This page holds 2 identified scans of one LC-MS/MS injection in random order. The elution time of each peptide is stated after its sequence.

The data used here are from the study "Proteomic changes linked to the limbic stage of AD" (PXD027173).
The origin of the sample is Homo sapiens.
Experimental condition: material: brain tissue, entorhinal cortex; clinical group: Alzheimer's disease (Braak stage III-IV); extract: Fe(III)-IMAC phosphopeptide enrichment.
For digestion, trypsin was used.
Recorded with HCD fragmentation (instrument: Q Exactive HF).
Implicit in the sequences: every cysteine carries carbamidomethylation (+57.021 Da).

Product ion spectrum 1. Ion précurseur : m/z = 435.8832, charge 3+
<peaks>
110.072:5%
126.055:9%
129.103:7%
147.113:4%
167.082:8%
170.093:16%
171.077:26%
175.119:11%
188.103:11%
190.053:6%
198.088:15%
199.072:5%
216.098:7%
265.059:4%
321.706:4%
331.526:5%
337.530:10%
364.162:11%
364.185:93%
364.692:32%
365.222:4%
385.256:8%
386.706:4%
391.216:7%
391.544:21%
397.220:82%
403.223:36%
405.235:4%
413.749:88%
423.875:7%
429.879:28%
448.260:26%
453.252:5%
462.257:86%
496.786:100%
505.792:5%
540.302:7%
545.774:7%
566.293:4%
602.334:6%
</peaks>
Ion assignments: 175.119 y1, 188.103 a2, 198.088 b2-H2O, 199.072 b2-NH3, 216.098 b2, 265.059 PS[+79.9663] internal, 321.706 y5(2+), 364.185 y9(3+), 365.222 y6(2+), 385.256 y3, 403.223 precursor-H3PO4(3+), 405.235 y7-NH3(2+), 413.749 y7(2+), 429.879 precursor-H2O(3+), 448.260 y8-H3PO4(2+), 496.786 y9-H3PO4(2+), 540.302 y10-H3PO4(2+), 545.774 y9(2+)
Peptide call: QSPS[+79.9663]PSTRPIR
Posterior probability: 99%
Lower-ranked matches: none in contention
Retention time: 24.2 min

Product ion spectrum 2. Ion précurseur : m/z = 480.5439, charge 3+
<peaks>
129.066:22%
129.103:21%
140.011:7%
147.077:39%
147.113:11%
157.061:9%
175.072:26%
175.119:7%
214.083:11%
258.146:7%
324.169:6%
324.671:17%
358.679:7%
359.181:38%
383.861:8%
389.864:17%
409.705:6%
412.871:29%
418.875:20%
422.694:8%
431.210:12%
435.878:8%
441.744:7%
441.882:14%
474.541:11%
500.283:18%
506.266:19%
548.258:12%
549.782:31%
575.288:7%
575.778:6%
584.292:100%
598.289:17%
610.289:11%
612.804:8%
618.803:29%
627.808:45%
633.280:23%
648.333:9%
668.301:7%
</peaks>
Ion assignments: 129.103 y1-H2O, 147.077 a2, 147.113 y1, 157.061 b2-H2O, 175.072 b2, 258.146 y2-NH3, 441.744 y7(2+), 474.541 precursor-H2O(3+), 500.283 y4, 506.266 y8(2+), 549.782 y9(2+), 584.292 y10-H3PO4(2+), 627.808 y11-H3PO4(2+), 633.280 y10(2+)
Peptide call: SSS[+79.9663]SERPEPQQK
Posterior probability: 90%
Lower-ranked matches: SSSS[+79.9663]ERPEPQQK 10%
The site of the modification is ambiguous.
Retention time: 14.8 min